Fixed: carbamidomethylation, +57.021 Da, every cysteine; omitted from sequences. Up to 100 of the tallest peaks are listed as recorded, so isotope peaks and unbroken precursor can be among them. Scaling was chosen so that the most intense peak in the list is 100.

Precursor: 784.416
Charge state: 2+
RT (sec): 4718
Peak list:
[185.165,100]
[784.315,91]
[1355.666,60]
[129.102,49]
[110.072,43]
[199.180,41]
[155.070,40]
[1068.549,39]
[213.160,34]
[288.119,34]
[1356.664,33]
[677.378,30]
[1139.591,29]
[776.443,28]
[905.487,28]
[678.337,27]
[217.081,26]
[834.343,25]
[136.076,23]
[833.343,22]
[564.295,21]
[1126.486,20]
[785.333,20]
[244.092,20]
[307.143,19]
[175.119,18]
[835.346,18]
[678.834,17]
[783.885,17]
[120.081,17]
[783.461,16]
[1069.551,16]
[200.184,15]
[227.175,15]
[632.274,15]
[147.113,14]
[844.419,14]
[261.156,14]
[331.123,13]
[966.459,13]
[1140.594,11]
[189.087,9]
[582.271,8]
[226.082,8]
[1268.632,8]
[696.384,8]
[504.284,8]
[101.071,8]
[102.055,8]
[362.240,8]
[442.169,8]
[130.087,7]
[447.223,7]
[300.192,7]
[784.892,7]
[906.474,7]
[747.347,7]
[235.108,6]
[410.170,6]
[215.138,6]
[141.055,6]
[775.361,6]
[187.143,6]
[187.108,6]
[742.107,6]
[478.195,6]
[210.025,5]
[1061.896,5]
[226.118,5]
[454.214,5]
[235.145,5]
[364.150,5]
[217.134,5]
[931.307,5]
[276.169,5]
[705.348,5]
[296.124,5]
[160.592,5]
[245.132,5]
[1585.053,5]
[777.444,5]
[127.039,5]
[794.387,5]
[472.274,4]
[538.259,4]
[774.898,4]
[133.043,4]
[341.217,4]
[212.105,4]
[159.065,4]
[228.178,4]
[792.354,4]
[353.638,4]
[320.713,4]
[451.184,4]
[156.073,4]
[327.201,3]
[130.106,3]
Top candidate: LVSEAYEVLSDSKK (confidence 0.99)
Calculated mass: 1566.8141 Da
Intensity explained: 44%
Species: Homo sapiens
Fragment annotation: 185.165 [a2]; 1355.666 [y12]; 129.102 [y1-18]; 1068.549 [y9]; 213.160 [b2]; 288.119 [int. SEA]; 1356.664 [y12 isotope]; 677.378 [y6]; 1139.591 [y10]; 776.443 [y7]; 905.487 [y8]; 678.337 [y12(2+)]; 136.076 [Y immonium]; 564.295 [y5]; 678.834 [y12(2+) isotope]; 1069.551 [y9 isotope]; 147.113 [y1]; 1140.594 [y10 isotope]; 1268.632 [y11]; 102.055 [E immonium]; 362.240 [y3]; 130.087 [y1-17]; 300.192 [b3]; 364.150 [int. EAY]; 777.444 [y7 isotope]; 451.184 [int. SEAY]; 130.106 [y1-18 isotope]

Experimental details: Taxon: Homo sapiens. Digestion of the proteins employed trypsin. Fragmentation mode: HCD.